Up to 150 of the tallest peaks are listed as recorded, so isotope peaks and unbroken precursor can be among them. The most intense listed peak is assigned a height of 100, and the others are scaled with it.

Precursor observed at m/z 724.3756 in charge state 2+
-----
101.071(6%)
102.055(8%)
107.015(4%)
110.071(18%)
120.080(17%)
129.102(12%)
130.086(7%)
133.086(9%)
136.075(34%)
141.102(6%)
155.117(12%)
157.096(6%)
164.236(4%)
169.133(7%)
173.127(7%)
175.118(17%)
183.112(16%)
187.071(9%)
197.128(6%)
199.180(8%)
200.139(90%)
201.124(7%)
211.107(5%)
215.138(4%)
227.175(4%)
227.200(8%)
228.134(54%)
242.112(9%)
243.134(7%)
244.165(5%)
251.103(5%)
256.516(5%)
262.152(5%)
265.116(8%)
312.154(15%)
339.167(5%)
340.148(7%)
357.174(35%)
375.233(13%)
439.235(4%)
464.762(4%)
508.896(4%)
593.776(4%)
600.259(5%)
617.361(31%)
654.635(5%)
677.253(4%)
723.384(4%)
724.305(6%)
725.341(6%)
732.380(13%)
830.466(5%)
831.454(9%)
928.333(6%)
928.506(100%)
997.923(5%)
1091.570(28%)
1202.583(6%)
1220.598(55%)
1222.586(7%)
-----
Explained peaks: y8 928.506, a2 200.139, y10 1220.598, b2 228.134, b3 357.174, immonium Y 136.075, y5 617.361, y9 1091.570, y1 175.118, int(IS-H2O) 183.112, int(PVD) 312.154, y3 375.233, y6 732.380, y7 831.454, immonium E 102.055, int(PV-CO) 169.133, int(IE) 243.134, int(IS) 201.124, int(IS-CO) 173.127, b3-NH3 340.148, int(PV) 197.128, b3-H2O 339.167, y2 262.152, b2-NH3 211.107, b5-NH3 600.259, y8++ 464.762, int(IE-CO) 215.138
Rank 1: NIEYPVDLEISR
P(correct): 99%
Modified residues: none
Molecular formula: C64H102N16O22
Monoisotopic mass: 1446.7355 Da
Intensity explained: 72%
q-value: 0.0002
Neutral mass: 1446.737 Da
Order taken from the database: N1-I2, L8-E9

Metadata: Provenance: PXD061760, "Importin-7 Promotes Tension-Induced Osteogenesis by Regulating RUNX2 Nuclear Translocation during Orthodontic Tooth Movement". Source organism: Rattus norvegicus. Conditions of this sample: material: bone marrow mesenchymal stem cells (lysate); pull-down: anti-IPO7 antibody; extract: immunoprecipitate. The digest was prepared with trypsin. The mass spectrometer used for acquisition was Q Exactive. Fragment m/z values are singly charged equivalents where a charge could be assigned, and as recorded otherwise.